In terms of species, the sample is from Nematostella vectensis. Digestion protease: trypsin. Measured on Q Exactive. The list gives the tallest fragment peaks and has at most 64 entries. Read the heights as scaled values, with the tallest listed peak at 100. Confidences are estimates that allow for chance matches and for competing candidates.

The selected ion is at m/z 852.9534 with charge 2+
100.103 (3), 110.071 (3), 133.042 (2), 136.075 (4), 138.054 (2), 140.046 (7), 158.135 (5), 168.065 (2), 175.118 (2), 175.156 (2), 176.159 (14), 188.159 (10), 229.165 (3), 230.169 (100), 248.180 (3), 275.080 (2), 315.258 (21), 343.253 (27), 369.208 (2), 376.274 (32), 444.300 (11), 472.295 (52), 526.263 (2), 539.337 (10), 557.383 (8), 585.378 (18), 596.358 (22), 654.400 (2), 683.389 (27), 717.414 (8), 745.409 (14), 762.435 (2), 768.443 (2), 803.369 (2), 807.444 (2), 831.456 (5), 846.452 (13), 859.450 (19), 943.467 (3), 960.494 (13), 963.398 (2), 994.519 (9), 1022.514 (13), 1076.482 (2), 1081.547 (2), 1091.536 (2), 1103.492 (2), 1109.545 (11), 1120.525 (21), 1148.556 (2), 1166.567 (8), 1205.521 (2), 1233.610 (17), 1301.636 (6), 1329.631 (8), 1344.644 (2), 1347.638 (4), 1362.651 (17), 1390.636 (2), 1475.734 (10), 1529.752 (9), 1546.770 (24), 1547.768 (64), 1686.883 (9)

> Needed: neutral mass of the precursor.
By the relation M = (m/z − 1.00728) × 2, M is 1703.892 Da.

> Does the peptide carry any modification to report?
Yes (a TMT 6/10/11-plex tag on the N-terminus, carbamidomethylation on C4 and a TMT 6/10/11-plex tag on K10).

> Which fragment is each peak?
y1 +K[TMT6plex] = 376.274; y2 +Y = 539.337; y3 +G = 596.358; y4 +S = 683.389; y5 +Y = 846.452; y6 +N = 960.494; y7 +C[Carbamidomethyl] = 1120.525; y8 +L = 1233.610; y9 +E = 1362.651; b1 +[TMT6plex]-L = 343.253; b2 +E = 472.295; b3 +L = 585.378; b4 +C[Carbamidomethyl] = 745.409; b5 +N = 859.450; b6 +Y = 1022.514; b7 +S = 1109.545; b8 +G = 1166.567; b9 +Y = 1329.631; y6-NH3 = 943.467; y7-NH3 = 1103.492; y9-H2O = 1344.644; b7-H2O = 1091.536; b8-H2O = 1148.556; a1 = 315.258; a2 = 444.300; a3 = 557.383; a4 = 717.414; a5 = 831.456; a6 = 994.519; a7 = 1081.547; a9 = 1301.636; internal C[Carbamidomethyl]N = 275.080; imm(C(cam)) = 133.042; imm(Y) = 136.075; tag ion = 230.169

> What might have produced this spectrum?
[TMT6plex]-LELC[Carbamidomethyl]NYSGYK[TMT6plex]
Est. probability: 0.99

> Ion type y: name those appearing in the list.
y1, y2, y3, y4, y5, y6, y7, y8 and y9.

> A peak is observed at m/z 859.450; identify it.
m/z 859.450: b5, the first 5 residues (LELCN), charge 1+.

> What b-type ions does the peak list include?
b1, b2, b3, b4, b5, b6, b7, b8 and b9.

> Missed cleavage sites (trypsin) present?
Count: 0.